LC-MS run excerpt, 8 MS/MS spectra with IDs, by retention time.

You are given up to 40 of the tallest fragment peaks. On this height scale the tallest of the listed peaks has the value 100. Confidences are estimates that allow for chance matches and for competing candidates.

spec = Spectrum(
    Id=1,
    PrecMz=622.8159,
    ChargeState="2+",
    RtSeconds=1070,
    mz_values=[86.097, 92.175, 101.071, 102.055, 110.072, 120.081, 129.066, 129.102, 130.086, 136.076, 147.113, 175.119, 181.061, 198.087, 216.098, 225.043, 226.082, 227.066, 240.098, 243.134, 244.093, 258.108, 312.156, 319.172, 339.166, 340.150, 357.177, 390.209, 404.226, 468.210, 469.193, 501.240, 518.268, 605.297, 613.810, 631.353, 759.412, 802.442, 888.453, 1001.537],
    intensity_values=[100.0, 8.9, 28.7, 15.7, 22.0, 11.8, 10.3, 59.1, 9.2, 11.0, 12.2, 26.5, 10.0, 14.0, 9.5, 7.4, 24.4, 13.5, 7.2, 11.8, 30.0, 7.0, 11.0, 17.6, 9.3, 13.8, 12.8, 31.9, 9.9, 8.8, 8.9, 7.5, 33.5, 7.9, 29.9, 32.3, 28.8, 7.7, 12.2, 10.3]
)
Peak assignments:
mz,ion
175.119,y1
319.172,y3
390.209,y4
518.268,y5
631.353,y6
759.412,y7
888.453,y8
1001.537,y9
244.093,b2
357.177,b3
501.240,y5-NH3
226.082,b2-H2O
227.066,b2-NH3
339.166,b3-H2O
340.150,b3-NH3
468.210,b4-H2O
469.193,b4-NH3
101.071,a1
216.098,a2
613.810,parent-H2O++
129.066,int(AG)
240.098,int(EQ-H2O)
243.134,int(LE)
258.108,int(EQ)
86.097,L/I immonium
102.055,E immonium
Hits: {"QDLEQLQAGSR": 0.99}
Taxon: Aliivibrio salmonicida; Residues whose order the peaks leave open: Q1-D2, G9-S10

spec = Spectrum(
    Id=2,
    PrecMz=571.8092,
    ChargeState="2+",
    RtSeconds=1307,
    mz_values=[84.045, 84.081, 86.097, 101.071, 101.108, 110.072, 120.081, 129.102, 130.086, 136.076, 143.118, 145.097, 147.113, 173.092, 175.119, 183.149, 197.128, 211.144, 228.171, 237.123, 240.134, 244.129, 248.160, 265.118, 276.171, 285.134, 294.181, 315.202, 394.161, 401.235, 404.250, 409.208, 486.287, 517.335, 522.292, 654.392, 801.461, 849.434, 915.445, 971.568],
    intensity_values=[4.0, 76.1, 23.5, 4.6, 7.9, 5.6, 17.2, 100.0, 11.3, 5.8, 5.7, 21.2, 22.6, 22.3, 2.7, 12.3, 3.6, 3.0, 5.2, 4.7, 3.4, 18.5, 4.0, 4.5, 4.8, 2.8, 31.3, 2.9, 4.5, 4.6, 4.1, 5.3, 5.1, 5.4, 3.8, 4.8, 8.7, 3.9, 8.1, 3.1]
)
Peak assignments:
mz,ion
147.113,y1
294.181,y2
409.208,y3
522.292,y4
915.445,y7
228.171,b2
849.434,b7
129.102,y1-H2O
130.086,y1-NH3
276.171,y2-H2O
211.144,b2-NH3
101.108,a1
394.161,int(TYE)
84.045,E-H2O immonium
84.081,K-NH3 immonium
86.097,L/I immonium
120.081,F immonium
136.076,Y immonium
Hits: {"KVTYEIDFK": 0.99}
Taxon: Aliivibrio salmonicida; Residues whose order the peaks leave open: K1-V2, T3-E5
Likely co-fragmented peptide: TAAVFHLGVTK (2+), giving b2 173.092, b3 244.129, y2 248.160, y4 404.250, y5 517.335, y6 654.392, y7 801.461, y9 971.568

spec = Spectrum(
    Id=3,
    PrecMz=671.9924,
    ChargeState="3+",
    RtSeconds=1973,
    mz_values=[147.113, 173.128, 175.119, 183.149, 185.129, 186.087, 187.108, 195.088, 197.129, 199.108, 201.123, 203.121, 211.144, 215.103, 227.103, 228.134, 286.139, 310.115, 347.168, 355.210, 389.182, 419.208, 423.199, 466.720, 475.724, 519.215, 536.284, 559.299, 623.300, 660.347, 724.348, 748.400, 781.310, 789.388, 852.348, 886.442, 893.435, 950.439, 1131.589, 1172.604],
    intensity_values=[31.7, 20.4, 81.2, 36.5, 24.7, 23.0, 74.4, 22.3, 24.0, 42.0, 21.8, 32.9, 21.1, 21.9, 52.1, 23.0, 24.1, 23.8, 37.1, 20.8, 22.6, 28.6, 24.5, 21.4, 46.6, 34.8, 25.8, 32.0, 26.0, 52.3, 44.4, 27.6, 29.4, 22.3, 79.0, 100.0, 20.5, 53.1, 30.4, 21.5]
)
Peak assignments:
mz,ion
175.119,y1
419.208,y3
623.300,y5
724.348,y6
950.439,y8
475.724,y8++
355.210,y3-CH4SO
559.299,y5-CH4SO
660.347,y6-CH4SO
789.388,y7-CH4SO
886.442,y8-CH4SO
466.720,y8-H2O++
Hits: {"SDYKETLNLPETGFPM(+15.99)R": 0.90}
Taxon: Aliivibrio salmonicida; Residues whose order the peaks leave open: S1-L9, P10-E11, G13-F14, P15-M16

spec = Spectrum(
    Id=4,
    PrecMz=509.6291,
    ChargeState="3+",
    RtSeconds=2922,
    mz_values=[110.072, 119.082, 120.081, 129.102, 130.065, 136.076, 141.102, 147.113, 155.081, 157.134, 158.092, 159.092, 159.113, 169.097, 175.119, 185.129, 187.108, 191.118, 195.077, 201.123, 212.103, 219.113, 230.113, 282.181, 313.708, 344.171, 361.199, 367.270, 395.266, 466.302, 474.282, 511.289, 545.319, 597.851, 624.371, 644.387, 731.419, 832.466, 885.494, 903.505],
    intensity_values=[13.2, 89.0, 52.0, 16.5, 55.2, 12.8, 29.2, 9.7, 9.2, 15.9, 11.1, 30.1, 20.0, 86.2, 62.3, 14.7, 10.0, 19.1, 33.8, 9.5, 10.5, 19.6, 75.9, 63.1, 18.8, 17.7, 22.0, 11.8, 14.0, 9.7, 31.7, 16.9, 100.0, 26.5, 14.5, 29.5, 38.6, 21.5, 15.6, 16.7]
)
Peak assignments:
mz,ion
175.119,y1
361.199,y2
474.282,y3
545.319,y4
644.387,y5
731.419,y6
832.466,y7
903.505,y8
230.113,b2
511.289,b5
624.371,b6
158.092,y1-NH3
344.171,y2-NH3
885.494,y8-H2O
212.103,b2-H2O
141.102,int(PA-CO)
157.134,int(AL-CO)
159.113,int(SV-CO)
169.097,int(PA)
185.129,int(AL)
187.108,int(SV)
282.181,int(PAL)
395.266,int(PALL)
466.302,int(PALLA)
159.092,W immonium
Hits: {"TQPALLATSVALWR": 0.99}
Taxon: Aliivibrio salmonicida; Residues whose order the peaks leave open: T1-Q2, P3-L5

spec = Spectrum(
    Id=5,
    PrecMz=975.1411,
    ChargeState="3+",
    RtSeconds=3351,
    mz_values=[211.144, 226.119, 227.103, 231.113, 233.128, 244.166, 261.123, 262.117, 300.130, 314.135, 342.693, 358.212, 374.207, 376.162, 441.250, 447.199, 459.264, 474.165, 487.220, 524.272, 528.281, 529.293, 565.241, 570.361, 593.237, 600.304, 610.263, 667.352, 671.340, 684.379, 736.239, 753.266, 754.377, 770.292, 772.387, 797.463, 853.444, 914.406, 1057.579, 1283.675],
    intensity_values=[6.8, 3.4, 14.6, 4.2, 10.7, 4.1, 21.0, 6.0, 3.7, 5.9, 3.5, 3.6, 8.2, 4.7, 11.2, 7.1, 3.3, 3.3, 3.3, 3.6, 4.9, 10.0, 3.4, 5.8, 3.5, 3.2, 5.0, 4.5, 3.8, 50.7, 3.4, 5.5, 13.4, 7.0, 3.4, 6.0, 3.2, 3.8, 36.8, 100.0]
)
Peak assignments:
mz,ion
459.264,y4
684.379,y6
342.693,y6++
797.463,y7
1057.579,y9
529.293,y9++
1283.675,y11
262.117,b2
376.162,b3
447.199,b4
610.263,b5
770.292,b6
667.352,y6-NH3
593.237,b5-NH3
753.266,b6-NH3
211.144,int(PL)
226.119,int(PQ)
227.103,int(PE)
233.128,int(PY-CO)
261.123,int(PY)
300.130,int(NNA)
314.135,int(PES)
358.212,int(PLF)
374.207,int(PYI)
474.165,int(C(+57.02)PES)
487.220,int(PEPY)
524.272,int(PESPL)
600.304,int(PEPYI)
671.340,int(PESPLF)
Hits: {"FNNAYC(+57.02)PESPLFTVPEPYIPQVNAR": 0.90}
Taxon: Aliivibrio salmonicida; Residues whose order the peaks leave open: F1-N2, P7-V14, P15-E16, P17-Y18, P20-Q21, V22-R25

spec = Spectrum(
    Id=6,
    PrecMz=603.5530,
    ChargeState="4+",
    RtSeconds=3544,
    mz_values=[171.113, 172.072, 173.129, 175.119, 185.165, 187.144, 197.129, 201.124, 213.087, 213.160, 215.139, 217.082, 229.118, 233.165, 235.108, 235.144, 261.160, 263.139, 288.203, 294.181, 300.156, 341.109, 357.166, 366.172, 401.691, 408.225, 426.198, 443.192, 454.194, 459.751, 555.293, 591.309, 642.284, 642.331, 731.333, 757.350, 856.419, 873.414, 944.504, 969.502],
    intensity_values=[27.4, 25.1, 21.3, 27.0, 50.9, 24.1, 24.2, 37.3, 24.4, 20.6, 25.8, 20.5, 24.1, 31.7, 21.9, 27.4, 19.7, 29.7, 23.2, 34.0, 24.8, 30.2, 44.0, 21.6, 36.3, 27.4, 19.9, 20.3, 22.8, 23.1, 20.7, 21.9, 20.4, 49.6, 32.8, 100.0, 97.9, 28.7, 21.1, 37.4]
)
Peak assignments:
mz,ion
294.181,y2
408.225,y3
555.293,y4
642.331,y5
757.350,y6
856.419,y7
969.502,y8
731.333,b7
873.414,b9
642.284,b6-H2O
300.156,int(GEI)
Hits: {"QAPDFTAAAVLGNGEIVDSFNFK": 0.90}
Taxon: Aliivibrio salmonicida; Residues whose order the peaks leave open: Q1-A7, V10-E15, F22-K23

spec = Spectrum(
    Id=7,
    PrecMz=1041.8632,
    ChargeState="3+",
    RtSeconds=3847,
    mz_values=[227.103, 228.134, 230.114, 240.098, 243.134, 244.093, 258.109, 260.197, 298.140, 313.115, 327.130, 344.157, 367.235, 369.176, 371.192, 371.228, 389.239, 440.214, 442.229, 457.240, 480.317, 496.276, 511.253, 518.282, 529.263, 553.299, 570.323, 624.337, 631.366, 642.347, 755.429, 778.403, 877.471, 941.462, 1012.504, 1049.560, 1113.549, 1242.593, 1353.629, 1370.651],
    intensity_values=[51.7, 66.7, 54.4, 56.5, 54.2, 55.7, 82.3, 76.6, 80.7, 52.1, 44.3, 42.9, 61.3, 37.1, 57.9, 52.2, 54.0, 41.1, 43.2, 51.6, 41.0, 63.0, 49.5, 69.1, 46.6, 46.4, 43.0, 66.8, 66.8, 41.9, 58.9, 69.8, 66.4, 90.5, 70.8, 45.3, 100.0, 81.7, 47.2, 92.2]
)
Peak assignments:
mz,ion
260.197,y2
389.239,y3
518.282,y4
631.366,y5
778.403,y6
941.462,y7
1012.504,y8
1113.549,y9
1242.593,y10
1370.651,y11
442.229,b4
529.263,b5
642.347,b6
755.429,b7
371.228,y3-H2O
877.471,y7-CH4SO
1353.629,y11-NH3
511.253,b5-H2O
624.337,b6-H2O
228.134,int(NI)
230.114,int(TQ)
240.098,int(EQ-H2O)
243.134,int(LE)
244.093,int(NE)
258.109,int(EQ)
344.157,int(TQN)
371.192,int(LEQ)
457.240,int(LTQN)
Hits: {"ALEQSILLTQNINESVQETAYM(+15.99)IEELK": 0.99}
Taxon: Aliivibrio salmonicida; Residues whose order the peaks leave open: A1-Q4, L8-V16, L26-K27

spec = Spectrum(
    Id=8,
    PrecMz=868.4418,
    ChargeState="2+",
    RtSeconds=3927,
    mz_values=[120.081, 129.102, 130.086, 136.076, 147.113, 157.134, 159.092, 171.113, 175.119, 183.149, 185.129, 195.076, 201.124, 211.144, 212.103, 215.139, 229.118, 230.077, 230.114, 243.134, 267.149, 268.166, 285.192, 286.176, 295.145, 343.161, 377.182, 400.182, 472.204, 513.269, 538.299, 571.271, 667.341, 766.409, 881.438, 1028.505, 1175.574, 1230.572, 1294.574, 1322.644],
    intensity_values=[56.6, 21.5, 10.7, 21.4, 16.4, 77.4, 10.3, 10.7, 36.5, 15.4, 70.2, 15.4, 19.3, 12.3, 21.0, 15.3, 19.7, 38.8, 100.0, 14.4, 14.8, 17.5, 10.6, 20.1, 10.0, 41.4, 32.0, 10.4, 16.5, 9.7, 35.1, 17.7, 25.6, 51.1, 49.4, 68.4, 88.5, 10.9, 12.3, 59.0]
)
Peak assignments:
mz,ion
175.119,y1
538.299,y4
667.341,y5
766.409,y6
881.438,y7
1028.505,y8
1175.574,y9
1322.644,y10
185.129,b2
286.176,b3
268.166,b3-H2O
157.134,a2
201.124,int(VE-CO)
212.103,int(TQ-H2O)
215.139,int(IT)
229.118,int(VE)
230.114,int(TQ)
267.149,int(FF-CO)
295.145,int(FF)
377.182,int(TQF)
120.081,F immonium
136.076,Y immonium
Hits: {"AITQFFFDVESYLR": 0.99}
Taxon: Aliivibrio salmonicida; Residues whose order the peaks leave open: A1-I2, S11-L13

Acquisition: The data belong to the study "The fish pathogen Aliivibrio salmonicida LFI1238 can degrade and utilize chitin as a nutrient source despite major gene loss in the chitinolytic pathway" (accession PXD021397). Sampled organism(s): Aliivibrio salmonicida LFI1238. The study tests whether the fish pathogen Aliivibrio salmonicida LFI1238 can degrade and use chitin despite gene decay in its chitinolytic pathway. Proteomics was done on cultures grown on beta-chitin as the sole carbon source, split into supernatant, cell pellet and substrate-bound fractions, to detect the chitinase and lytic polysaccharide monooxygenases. Sample details: strain: LFI1238; medium: minimal medium with 1% beta-chitin as sole carbon source; time: mid-exponential phase. The peptides come from proteins digested with trypsin. Acquisition details: instrument Q Exactive, fragmentation HCD.